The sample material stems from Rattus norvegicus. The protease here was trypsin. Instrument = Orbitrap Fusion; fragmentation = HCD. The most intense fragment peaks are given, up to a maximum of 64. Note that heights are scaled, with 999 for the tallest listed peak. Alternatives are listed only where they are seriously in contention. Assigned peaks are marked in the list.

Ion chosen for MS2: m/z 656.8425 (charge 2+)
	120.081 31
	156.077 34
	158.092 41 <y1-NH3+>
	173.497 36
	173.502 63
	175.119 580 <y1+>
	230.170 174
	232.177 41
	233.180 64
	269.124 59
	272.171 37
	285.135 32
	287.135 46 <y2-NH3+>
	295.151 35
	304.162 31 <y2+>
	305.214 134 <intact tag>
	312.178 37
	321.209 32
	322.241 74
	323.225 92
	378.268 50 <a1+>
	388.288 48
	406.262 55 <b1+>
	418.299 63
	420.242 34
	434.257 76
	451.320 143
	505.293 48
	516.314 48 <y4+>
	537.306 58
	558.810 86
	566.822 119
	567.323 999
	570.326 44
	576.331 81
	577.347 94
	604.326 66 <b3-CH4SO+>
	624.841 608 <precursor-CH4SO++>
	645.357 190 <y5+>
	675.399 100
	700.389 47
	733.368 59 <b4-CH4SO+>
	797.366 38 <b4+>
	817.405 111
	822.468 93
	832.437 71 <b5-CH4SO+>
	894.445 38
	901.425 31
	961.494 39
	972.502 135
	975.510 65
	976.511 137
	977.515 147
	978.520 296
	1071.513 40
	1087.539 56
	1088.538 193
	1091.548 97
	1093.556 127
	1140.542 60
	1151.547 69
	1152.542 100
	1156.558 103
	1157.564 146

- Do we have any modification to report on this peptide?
  Yes. Mods: a TMTpro tag on the N-terminus and oxidation on M2.

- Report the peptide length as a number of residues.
  A total of 8 residues.

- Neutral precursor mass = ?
  The calculation (m/z − 1.00728) × 2 returns 1311.670 Da.

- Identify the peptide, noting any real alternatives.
  [+304.2071]-TM[+15.9949]DEVIER - 99%

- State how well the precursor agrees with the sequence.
  The m/z calculates to 656.8405, so the error is +3.0 ppm.

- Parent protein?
  Retinal dehydrogenase 2 (Aldh1a2, Q63639), residues 430 to 437.

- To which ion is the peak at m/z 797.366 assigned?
  At m/z 797.366 the ion is b4+, which denotes the first 4 residues (TMDE), charge 1+.